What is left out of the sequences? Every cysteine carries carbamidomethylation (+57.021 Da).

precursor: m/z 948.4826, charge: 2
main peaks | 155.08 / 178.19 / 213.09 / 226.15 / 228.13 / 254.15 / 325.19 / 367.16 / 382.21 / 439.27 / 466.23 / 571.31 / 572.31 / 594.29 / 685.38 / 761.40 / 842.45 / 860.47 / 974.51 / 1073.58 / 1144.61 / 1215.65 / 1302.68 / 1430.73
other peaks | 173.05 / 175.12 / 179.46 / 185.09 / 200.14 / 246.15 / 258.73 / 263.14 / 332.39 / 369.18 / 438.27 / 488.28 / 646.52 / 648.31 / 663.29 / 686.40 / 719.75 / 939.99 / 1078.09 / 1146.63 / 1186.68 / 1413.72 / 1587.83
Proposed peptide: PDPGVQSAAVNVICELAR
Chance of being right: 0.99
PTMs: only the fixed ones
Molecular formula: C80H134N24O27S
Calculated mass: 1894.9571 Da
Backbone bonds with an ion: 14 of 17
From protein: AP-3 complex subunit delta-1 (AP3D1, O14617)
Protein positions: 195-212
Species: Homo sapiens
Precursor neutral mass: 1894.951 Da
Peptide ends: one end was not made by the enzyme
Peak labels: 1430.73 -> y13 | 1144.61 -> y10 | 1302.68 -> y12 | 974.51 -> y8 | 842.45 -> y16^2+ | 254.15 -> internal PGV | 1215.65 -> y11 | 1073.58 -> y9 | 155.08 -> internal PG | 367.16 -> b4 | 213.09 -> b2 | 382.21 -> internal PGVQ | 761.40 -> y6 | 466.23 -> b5 | 860.47 -> y7 | 228.13 -> internal VQ | 594.29 -> b6 | 1413.72 -> y13-NH3 | 648.31 -> y5 | 185.09 -> a2 | 488.28 -> y4 | 369.18 -> internal DPGV | 200.14 -> internal VQ-CO | 246.15 -> y2 | 175.12 -> y1

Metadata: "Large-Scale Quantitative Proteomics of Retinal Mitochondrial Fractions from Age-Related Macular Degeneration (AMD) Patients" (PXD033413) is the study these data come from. The analysed material came from Homo sapiens. Sample details: material: retinal pigment epithelium, organelle-enriched fraction; clinical group: early AMD (Minnesota Grading System stage 2). Proteolysis: trypsin. Instrument of acquisition: Orbitrap Fusion Lumos.